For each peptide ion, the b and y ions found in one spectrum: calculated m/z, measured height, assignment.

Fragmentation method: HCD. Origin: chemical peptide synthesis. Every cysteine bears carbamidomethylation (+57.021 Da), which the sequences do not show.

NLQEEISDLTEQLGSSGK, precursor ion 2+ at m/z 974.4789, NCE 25
```
147.113 / 9 y1+
228.134 / 12 b2+
356.193 / 22 b3+
435.220 / 39 y5+
485.235 / 13 b4+
548.304 / 18 y6+
614.278 / 23 b5+
676.362 / 12 y7+
727.362 / 30 b6+
805.405 / 15 y8+
860.915 / 32 y16++
906.453 / 31 y9+
1019.537 / 13 y10+
1042.505 / 9 b9+
1134.564 / 23 y11+
1221.596 / 100 y12+
1334.680 / 27 y13+
1463.722 / 15 y14+
1592.765 / 38 y15+
```

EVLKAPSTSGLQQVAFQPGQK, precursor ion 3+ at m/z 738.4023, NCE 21
```
147.113 / 6 y1+
229.118 / 8 b2+
275.171 / 1 y2+
332.193 / 2 y3+
342.202 / 5 b3+
429.246 / 83 y4+
437.743 / 3 y8++
470.297 / 5 b4+
485.764 / 7 b10++
501.772 / 9 y9++
541.334 / 12 b5+
542.306 / 10 b11++
557.304 / 28 y5+
565.801 / 12 y10++
606.335 / 18 b12++
622.343 / 2 y11++
650.854 / 2 y12++
670.364 / 57 b13++
704.373 / 45 y6+
719.899 / 57 b14++
725.419 / 2 b7+
755.417 / 22 b15++
775.410 / 100 y7+
826.467 / 3 b8+
828.951 / 10 b16++
836.936 / 3 y16++
872.455 / 3 y17++
874.478 / 35 y8+
892.981 / 18 b17++
913.499 / 3 b9+
936.502 / 1 y18++
970.520 / 14 b10+
993.044 / 2 y19++
1002.537 / 21 y9+
1034.047 / 3 b20++
1083.604 / 15 b11+
1130.595 / 6 y10+
1211.663 / 9 b12+
1339.722 / 2 b13+
```

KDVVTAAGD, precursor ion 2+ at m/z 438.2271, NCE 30
```
134.045 / 79 y1+
191.066 / 100 y2+
244.129 / 17 b2+
262.103 / 24 y3+
307.679 / 3 b6++
333.140 / 5 y4+
343.198 / 24 b3+
434.188 / 8 y5+
442.266 / 18 b4+
543.314 / 11 b5+
614.351 / 58 b6+
685.388 / 37 b7+
742.409 / 14 b8+
```

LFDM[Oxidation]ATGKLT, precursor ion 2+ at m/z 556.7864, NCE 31
```
120.066 / 37 y1+
261.160 / 50 b2+
361.245 / 15 y3+
376.187 / 31 b3+
418.266 / 28 y4+
426.710 / 13 y8++
440.715 / 8 b8++
519.314 / 32 y5+
523.222 / 14 b4+
590.351 / 33 y6+
594.259 / 10 b5+
695.307 / 14 b6+
737.386 / 29 y7+
752.328 / 8 b7+
852.413 / 100 y8+
880.423 / 25 b8+
993.507 / 7 b9+
```

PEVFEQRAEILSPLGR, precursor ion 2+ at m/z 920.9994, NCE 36
```
175.119 / 44 y1+
227.103 / 89 b2+
326.171 / 54 b3+
442.277 / 46 y4+
473.239 / 14 b4+
529.309 / 22 y5+
543.764 / 18 b9++
620.362 / 88 y11++
642.393 / 15 y6+
755.477 / 33 y7+
807.952 / 100 y14++
884.520 / 11 y8+
955.557 / 67 y9+
1086.521 / 39 b9+
1199.605 / 18 b10+
1312.690 / 13 b11+
1399.722 / 14 b12+
```